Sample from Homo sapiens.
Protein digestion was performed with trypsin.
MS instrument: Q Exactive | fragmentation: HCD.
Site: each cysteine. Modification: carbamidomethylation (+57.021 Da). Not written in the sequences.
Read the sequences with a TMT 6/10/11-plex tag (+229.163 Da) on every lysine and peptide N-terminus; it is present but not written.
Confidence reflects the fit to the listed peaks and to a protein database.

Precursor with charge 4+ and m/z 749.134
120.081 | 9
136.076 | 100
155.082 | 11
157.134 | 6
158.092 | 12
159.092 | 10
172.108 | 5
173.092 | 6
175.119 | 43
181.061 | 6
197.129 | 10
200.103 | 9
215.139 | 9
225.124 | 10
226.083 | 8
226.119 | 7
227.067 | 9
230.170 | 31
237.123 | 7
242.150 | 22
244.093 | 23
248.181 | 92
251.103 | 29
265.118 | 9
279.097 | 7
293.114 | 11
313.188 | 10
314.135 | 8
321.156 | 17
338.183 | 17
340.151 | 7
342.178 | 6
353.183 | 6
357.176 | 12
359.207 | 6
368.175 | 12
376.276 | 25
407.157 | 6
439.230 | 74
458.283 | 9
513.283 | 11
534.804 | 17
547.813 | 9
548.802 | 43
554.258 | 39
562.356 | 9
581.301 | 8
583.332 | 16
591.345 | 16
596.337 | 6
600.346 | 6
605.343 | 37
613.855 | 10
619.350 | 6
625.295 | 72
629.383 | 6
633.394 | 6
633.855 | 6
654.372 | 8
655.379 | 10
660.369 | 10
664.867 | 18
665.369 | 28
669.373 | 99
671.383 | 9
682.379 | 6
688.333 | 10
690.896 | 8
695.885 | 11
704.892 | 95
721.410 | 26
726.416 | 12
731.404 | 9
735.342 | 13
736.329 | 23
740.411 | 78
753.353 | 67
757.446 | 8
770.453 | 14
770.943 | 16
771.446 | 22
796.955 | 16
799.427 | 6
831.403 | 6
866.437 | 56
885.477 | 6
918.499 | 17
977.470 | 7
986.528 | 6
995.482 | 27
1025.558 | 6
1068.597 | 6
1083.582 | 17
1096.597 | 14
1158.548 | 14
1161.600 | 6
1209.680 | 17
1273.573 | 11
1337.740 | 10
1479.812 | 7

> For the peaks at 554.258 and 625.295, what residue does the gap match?
That is a gap of 71.037, so it matches alanine (A) (residue mass 71.037).

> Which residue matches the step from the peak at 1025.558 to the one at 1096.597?
The spacing comes out at 71.039. That corresponds to alanine (A), residue mass 71.037.

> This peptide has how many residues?
A total of 25 residues.

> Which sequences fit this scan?
ATASHLSQALQAALQDYELQADTYR (confidence 99%)

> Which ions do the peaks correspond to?
y1 at 175.119; y2 at 338.183; y3 at 439.230; y4 at 554.258; y5 at 625.295; y6 at 753.353; y7 at 866.437; y8 at 995.482; y9 at 1158.548; y10 at 1273.573; b8 at 1025.558; b8^2 at 513.283; b9 at 1096.597; b9^2 at 548.802; b10 at 1209.680; b10^2 at 605.343; b11 at 1337.740; b11^2 at 669.373; b12^2 at 704.892; b13 at 1479.812; b13^2 at 740.411; b14^2 at 796.955; b16^2 at 918.499; y1-NH3 at 158.092; y2-NH3 at 321.156; y6-H2O at 735.342; y6-NH3 at 736.329; y6-H2O^2 at 368.175; y8-H2O at 977.470; b10-H2O^2 at 596.337; b11-H2O^2 at 660.369; b12-H2O^2 at 695.885; b13-H2O^2 at 731.404; a9 at 1068.597; int. TA-H2O at 155.082; int. QA-CO at 172.108; int. TA at 173.092; int. QA at 200.103; int. TY-CO at 237.123; int. LQ at 242.150; int. QD at 244.093; int. DY-CO at 251.103; int. TY at 265.118; int. DY at 279.097; int. YE at 293.114; int. QAL at 313.188; int. LQD at 357.176; int. QDY at 407.157; imm(Y) at 136.076; tag ion at 230.170

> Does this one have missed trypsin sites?
No missed cleavages.

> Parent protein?
Envoplakin (EVPL, Q92817), residues 805 to 829.